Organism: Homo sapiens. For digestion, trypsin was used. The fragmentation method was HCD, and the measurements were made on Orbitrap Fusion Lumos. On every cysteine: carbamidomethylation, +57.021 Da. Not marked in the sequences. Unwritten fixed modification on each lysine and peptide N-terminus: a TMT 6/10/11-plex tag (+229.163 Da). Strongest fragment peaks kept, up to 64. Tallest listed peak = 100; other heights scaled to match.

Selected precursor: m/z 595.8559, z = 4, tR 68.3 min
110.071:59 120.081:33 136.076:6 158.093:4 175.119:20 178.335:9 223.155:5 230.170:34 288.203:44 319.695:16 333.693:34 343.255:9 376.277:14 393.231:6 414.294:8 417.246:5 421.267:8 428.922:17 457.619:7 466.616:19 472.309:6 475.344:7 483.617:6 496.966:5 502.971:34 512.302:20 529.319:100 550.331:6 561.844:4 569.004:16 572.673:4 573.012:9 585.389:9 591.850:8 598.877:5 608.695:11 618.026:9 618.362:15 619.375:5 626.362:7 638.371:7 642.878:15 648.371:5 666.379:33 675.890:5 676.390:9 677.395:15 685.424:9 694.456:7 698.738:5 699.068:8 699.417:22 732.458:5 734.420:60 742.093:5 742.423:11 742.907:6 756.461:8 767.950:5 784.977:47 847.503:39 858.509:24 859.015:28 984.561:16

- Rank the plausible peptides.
  LADHFGGKLHLGFIQIR
Certainty: very high, 99%

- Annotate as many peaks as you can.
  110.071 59 Imm-H
120.081 33 Imm-F
136.076 6 unknown
158.093 4 y1-NH3
175.119 20 y1
178.335 9 unknown
223.155 5 unknown
230.170 34 tag ion
288.203 44 y2
319.695 16 unknown
333.693 34 b4++
343.255 9 b1
376.277 14 unknown
393.231 6 unknown
414.294 8 b2
417.246 5 unknown
421.267 8 unknown
428.922 17 b8+++
457.619 7 unknown
466.616 19 b9+++
472.309 6 internal GGK
475.344 7 unknown
483.617 6 unknown
496.966 5 unknown
502.971 34 unknown
512.302 20 b10+++
529.319 100 b3
550.331 6 unknown
561.844 4 unknown
569.004 16 b12+++
572.673 4 unknown
573.012 9 unknown
585.389 9 internal GGKL
591.850 8 unknown
598.877 5 unknown
608.695 11 unknown
618.026 9 b13+++
618.362 15 b13+++ iso1
619.375 5 internal FGGK
626.362 7 unknown
638.371 7 unknown
642.878 15 b8++
648.371 5 b4-H2O
666.379 33 b4
675.890 5 unknown
676.390 9 unknown
677.395 15 unknown
685.424 9 unknown
694.456 7 unknown
698.738 5 unknown
699.068 8 unknown
699.417 22 b9++
732.458 5 unknown
734.420 60 unknown
742.093 5 unknown
742.423 11 unknown
742.907 6 unknown
756.461 8 unknown
767.950 5 b10++
784.977 47 unknown
847.503 39 unknown
858.509 24 unknown
859.015 28 unknown
984.561 16 unknown

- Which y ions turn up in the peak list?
  y1 and y2.

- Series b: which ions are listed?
  b1, b2, b3, b4, b8, b9, b10, b12 and b13.

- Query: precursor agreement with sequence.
  Theoretical m/z = 595.8559, thus error = 0.0 ppm.